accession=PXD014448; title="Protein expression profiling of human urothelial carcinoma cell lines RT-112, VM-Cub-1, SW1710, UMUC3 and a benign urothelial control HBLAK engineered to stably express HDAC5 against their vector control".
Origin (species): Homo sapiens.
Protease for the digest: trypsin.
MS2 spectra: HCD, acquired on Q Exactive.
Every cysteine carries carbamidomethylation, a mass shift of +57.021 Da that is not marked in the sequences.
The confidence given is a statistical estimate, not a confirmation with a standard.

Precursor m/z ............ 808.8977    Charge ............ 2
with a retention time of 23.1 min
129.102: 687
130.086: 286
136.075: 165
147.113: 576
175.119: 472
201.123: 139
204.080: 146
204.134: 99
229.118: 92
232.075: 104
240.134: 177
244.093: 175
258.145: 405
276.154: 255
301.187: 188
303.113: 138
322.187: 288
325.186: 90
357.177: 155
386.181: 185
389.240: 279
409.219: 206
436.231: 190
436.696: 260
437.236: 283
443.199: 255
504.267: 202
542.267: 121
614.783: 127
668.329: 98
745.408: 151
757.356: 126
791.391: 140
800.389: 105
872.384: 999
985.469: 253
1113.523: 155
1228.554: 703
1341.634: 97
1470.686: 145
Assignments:
  147.113 y1 +K
  276.154 y2 +E
  389.240 y3 +L
  504.267 y4 +D
  745.408 y6 +IQ
  443.199 b5
  542.267 b6 +V
  757.356 b9 +GSA
  872.384 b10 +D
  436.696 b10 2+
  985.469 b11 +I
  1113.523 b12 +Q
  1228.554 b13 +D
  614.783 b13 2+
  1341.634 b14 +L
  1470.686 b15 +E
  129.102 y1-H2O
  130.086 y1-NH3
  258.145 y2-H2O
  800.389 precursor-NH3 2+
  201.123 internal DI-CO
  229.118 internal DI
  244.093 internal QD
  357.177 internal DIQ
  386.181 internal GRGD
Proposed peptide: GGRGDVGSADIQDLEK [99%]
Chemical formula: C65H109N21O27; Monoisotopic mass: 1615.7802 Da; Precursor mass error: +0.4 ppm; Intensity explained: 71%; Backbone bonds with an ion: 9 of 15; Source protein: Signal recognition particle receptor subunit beta (SRPRB, Q9Y5M8); Order not shown by the fragments: G1-D5, G7-A9